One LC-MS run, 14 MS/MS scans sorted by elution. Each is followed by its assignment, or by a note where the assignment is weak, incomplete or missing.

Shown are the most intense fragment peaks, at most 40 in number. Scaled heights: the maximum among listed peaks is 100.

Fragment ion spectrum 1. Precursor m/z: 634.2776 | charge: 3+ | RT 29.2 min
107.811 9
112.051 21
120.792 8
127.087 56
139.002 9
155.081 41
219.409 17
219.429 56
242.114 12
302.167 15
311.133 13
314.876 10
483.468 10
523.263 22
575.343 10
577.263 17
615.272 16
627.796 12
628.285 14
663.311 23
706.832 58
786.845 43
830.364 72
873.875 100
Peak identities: y16²⁺ 873.875 | y15²⁺ 830.364 | y13²⁺ 706.832 | a2 127.087 | y14²⁺ 786.845 | b2 155.081 | y12²⁺ 663.311 | y4 523.263 | y10²⁺ 577.263 | y17³⁺ 615.272 | b4-H2O 311.133 | y11²⁺ 627.796 | b3 242.114
Sequence: GPSSC[+57.0215]SATGTNRSDQYGR
Est. probability: 0.90
Other contenders: none close

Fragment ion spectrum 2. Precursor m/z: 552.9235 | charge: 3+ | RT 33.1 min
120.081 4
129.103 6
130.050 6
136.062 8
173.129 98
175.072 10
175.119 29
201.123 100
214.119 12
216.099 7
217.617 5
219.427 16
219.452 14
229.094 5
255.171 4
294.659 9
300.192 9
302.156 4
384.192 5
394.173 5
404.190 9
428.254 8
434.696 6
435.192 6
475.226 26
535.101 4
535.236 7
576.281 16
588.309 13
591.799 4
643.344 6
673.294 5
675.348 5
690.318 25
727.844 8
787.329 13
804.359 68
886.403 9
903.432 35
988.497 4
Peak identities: y1 175.119 | y5 588.309 | a2 175.072 | y5²⁺ 294.659 | y13²⁺ 727.844 | b10²⁺ 535.236 | y6 675.348 | y10²⁺ 591.799 | y9 988.497
Sequence: DSSGQH[+57.0215]VDVSPTSQR
Est. probability: 0.35
Other contenders: none close

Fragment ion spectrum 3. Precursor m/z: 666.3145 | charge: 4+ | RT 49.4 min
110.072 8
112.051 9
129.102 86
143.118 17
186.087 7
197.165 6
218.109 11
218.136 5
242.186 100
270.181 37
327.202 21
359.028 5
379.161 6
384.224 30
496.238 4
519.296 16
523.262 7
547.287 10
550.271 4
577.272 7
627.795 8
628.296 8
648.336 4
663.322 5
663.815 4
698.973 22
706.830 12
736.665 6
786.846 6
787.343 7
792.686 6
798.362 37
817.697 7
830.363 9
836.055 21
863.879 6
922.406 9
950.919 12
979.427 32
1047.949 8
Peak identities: a2 242.186 | a1 129.102 | y23³⁺ 798.362 | b2 270.181 | y19²⁺ 979.427 | y20³⁺ 698.973 | y24³⁺ 836.055 | b3 327.202 | y13²⁺ 706.830 | y18²⁺ 950.919 | y15²⁺ 830.363 | y17²⁺ 922.406 | y20²⁺ 1047.949 | immonium H 110.072 | y11²⁺ isotope 628.296 | y11²⁺ 627.795 | int GQ 186.087 | y10²⁺ 577.272 | y14²⁺ isotope 787.343 | y4 523.262 | y21³⁺ 736.665 | y14²⁺ 786.846
Sequence: [+57.0215]-VLGQLHGGPSSC[+57.0215]SATGTNRSDQYGR
Est. probability: 0.70
Other contenders: none close

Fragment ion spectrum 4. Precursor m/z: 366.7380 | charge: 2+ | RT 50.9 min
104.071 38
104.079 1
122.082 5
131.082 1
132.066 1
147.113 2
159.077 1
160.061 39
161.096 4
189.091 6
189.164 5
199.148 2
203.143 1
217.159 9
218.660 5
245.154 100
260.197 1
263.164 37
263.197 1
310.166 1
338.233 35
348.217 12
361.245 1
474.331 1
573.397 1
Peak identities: y1 147.113 | y4 474.331 | a2 131.082 | y3 361.245 | y5 573.397 | y2 260.197 | b2 159.077
Sequence: GTVLTIK picked at isotope +1
Est. probability: 0.80
Other contenders: none close

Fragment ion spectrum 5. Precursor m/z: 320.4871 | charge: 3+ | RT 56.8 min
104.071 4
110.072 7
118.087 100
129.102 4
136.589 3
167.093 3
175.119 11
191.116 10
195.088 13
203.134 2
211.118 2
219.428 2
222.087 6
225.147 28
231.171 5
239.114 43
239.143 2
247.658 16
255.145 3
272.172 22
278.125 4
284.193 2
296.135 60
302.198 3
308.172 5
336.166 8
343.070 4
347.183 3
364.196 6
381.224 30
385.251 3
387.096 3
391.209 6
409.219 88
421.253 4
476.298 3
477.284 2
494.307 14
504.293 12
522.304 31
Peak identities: no assignments
Sequence: not identified

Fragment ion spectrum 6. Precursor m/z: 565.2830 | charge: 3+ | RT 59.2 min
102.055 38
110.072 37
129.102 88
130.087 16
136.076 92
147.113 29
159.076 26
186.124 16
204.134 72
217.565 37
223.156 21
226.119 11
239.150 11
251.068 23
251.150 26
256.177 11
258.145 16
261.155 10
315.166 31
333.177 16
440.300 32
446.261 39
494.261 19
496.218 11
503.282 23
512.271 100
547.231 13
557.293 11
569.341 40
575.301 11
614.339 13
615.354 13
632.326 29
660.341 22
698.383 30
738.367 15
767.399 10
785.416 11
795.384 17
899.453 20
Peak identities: immonium Y 136.076 | y1-H2O 129.102 | y2 204.134 | b5 569.341 | y4 446.261 | immonium E 102.055 | b4 440.300 | y3-H2O 315.166 | b6 698.383 | y5 632.326 | y1 147.113 | b8 899.453 | y6 795.384 | y2-H2O 186.124 | y1-NH3 130.087 | y3 333.177 | b7 785.416 | b2 256.177 | b2-NH3 239.150 | b7-H2O 767.399
Sequence: VRALEESNYE[+57.0215]LEGK
Est. probability: 0.65
Other contenders: none close

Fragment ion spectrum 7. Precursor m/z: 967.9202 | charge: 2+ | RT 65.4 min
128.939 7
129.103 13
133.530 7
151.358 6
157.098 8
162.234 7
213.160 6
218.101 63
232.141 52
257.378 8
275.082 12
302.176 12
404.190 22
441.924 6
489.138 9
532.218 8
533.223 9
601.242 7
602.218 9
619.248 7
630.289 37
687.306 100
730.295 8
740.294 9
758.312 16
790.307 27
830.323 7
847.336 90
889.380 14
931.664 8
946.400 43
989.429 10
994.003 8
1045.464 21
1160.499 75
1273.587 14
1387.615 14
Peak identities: y6 687.306 | y7 847.336 | y10 1160.499 | y2 232.141 | y8 946.400 | y4 404.190 | y9 1045.464 | b8-NH3 758.312 | y11 1273.587 | y12 1387.615 | a2 129.103 | int C[+57.0215]N 275.082 | b10 989.429 | b2 157.098 | y7-NH3 830.323
Sequence: GVSGSC[+57.0215]NIDVVC[+57.0215]PE[+57.0215]GDGR
Est. probability: 0.60
Other contenders: GVSGSC[+57.0215]NIDVVC[+57.0215]PEGD[+57.0215]GR (0.10)
The doubt is over which residue is modified.

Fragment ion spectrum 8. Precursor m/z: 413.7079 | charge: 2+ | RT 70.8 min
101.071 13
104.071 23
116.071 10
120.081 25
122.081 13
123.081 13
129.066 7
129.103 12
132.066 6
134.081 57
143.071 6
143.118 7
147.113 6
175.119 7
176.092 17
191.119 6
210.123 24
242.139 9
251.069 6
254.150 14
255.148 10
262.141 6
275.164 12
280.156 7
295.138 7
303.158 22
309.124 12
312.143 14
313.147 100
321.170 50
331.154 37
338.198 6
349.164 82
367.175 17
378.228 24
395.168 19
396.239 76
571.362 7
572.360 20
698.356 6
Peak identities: no assignments
Sequence: unassigned

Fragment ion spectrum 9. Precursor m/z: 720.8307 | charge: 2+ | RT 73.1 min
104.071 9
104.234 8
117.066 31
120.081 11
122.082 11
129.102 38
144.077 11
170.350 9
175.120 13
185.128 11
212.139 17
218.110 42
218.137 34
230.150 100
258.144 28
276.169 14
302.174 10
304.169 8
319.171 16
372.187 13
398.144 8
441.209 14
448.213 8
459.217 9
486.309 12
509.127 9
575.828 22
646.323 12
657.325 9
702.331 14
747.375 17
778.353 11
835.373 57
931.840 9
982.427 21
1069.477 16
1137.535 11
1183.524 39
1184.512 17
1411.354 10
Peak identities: a2 230.150 | y8 835.373 | y11 1183.524 | a1 117.066 | b2 258.144 | y9 982.427 | y3 319.171 | y10 1069.477 | b7-H2O 702.331 | b4-H2O 441.209 | b3 372.187 | y1 175.120 | immonium F 120.081 | y7 778.353 | b4 459.217 | y4 448.213
Sequence: [+57.0215]-SLNSFGGC[+57.0215]LEGSR
Est. probability: 0.60
Other contenders: none close

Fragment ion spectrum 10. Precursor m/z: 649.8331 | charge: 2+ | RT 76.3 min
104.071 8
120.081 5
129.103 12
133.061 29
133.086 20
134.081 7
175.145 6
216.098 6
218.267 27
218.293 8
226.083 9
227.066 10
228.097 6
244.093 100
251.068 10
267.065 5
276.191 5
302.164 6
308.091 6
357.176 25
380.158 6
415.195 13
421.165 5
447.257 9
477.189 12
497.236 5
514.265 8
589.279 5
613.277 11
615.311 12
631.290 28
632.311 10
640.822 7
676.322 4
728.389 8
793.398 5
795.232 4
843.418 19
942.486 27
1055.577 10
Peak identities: b2 244.093 | y9 942.486 | b3 357.176 | y8 843.418 | y4 415.195 | y1-H2O 129.103 | y6 615.311 | b2-NH3 227.066 | y10 1055.577 | b2-H2O 226.083 | y5 514.265 | y7 728.389 | prec-H2O²⁺ 640.822 | a2 216.098 | y5-NH3 497.236
Sequence: DQIVDLTVGN[-17.0265]NK
Est. probability: 0.35
Other contenders: DQIVDLTVGNN[-17.0265]K (0.35)
The doubt is over which residue is modified.

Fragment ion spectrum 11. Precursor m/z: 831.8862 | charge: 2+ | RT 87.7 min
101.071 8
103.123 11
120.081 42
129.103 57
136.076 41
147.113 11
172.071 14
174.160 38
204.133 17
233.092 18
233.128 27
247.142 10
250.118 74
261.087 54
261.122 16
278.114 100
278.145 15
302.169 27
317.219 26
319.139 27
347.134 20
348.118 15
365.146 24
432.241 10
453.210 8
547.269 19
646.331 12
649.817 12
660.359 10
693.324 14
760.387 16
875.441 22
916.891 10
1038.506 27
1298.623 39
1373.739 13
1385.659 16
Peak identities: b2 278.114 | a2 250.118 | y1-H2O 129.103 | b2-NH3 261.087 | immonium Y 136.076 | y10 1298.623 | int PY-CO 233.128 | y8 1038.506 | b3 365.146 | y7 875.441 | b3-H2O 347.134 | y4 547.269 | y11 1385.659 | int PY 261.122 | b3-NH3 348.118 | y11²⁺ 693.324 | y10²⁺ 649.817 | y1 147.113 | y5 660.359 | y3 432.241
Sequence: NYSPYYNTIDD[+57.0215]LK
Est. probability: 0.35
Other contenders: NYSPYYNTIDDLK[+57.0215] (0.05)
The doubt is over which residue is modified.

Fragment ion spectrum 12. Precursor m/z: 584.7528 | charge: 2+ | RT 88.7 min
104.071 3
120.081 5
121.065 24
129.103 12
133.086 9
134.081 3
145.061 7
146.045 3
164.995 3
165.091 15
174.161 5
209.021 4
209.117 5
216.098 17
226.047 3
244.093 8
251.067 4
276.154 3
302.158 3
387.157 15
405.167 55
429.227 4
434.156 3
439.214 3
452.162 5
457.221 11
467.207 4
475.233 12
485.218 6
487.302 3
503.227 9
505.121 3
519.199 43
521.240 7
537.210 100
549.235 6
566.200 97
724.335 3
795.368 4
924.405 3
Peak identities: a2 216.098 | y1-H2O 129.103 | b2 244.093 | y7 795.368 | y8 924.405
Sequence: QDEDNGM[+15.9949]KSK picked at isotope +1
Est. probability: 0.30
Other contenders: none close

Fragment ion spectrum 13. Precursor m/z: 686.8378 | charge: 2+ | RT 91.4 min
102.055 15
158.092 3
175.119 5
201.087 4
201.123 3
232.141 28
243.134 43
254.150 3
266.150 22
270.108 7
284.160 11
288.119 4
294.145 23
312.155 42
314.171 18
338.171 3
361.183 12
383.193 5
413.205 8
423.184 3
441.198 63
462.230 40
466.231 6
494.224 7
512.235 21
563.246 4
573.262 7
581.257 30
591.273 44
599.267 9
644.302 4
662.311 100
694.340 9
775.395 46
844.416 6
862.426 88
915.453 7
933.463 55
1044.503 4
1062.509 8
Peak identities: no assignments
Sequence: unidentified

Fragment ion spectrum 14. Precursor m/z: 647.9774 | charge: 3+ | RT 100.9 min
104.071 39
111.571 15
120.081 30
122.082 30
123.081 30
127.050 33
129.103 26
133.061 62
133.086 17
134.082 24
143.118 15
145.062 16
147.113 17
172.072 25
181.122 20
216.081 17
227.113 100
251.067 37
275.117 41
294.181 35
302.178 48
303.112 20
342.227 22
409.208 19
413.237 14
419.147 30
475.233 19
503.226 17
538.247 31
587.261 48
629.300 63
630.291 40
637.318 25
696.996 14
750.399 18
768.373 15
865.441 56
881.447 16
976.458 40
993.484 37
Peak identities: y7 865.441 | b10-H2O²⁺ 587.261 | y8-H2O 976.458 | y2 294.181 | y4 538.247 | immonium F 120.081 | y1-H2O 129.103 | y5 637.318 | y3 409.208 | y6 750.399 | y1 147.113
Sequence: LDSELKNM[+15.9949]EDLVEDFK picked at isotope +1
Est. probability: 0.90
Other contenders: none close

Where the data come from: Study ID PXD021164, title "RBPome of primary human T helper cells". Origin (species): Homo sapiens. Conditions of this sample: material: CD4+ T helper cells (TH0 culture); treatment: no UV crosslinking; extract: oligo-dT RNA interactome capture eluate, RNase treated. Protein digestion was performed with trypsin. Run on Q Exactive HF, fragmented with HCD.